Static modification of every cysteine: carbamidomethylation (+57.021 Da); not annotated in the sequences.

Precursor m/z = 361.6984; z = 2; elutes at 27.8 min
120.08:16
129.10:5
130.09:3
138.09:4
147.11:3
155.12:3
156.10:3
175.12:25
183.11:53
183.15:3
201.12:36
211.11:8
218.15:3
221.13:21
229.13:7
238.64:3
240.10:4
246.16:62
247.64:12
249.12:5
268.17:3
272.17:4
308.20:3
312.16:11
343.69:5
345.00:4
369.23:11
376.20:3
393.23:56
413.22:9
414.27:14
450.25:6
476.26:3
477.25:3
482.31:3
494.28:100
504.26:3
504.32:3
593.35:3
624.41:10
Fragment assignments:
y1 +R 175.12
y2 +A 246.16
y3 +F 393.23
y4 +T 494.28
y4++ 247.64
y5 +V 593.35
y2-NH3 229.13
y3-NH3 376.20
y4-H2O 476.26
y4-NH3 477.25
y4-H2O++ 238.64
b2-H2O 211.11
b3-H2O 312.16
a2 201.12
internal TF-CO 221.13
internal TF 249.12
immonium F 120.08
Ranking:
  EVTFAR [0.99]
PTMs: none
Chemical formula: C32H51N9O10
Calculated monoisotopic mass: 721.3759 Da
Mass error: +8.8 ppm
Protein: Histone-lysine N-methyltransferase SETD1A (SETD1A, O15047)
Location: 95-100
Protein's organism: Homo sapiens
Residues whose order the peaks leave open: none

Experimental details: Sample: Homo sapiens. Proteolysis: trypsin. Fragmentation by HCD.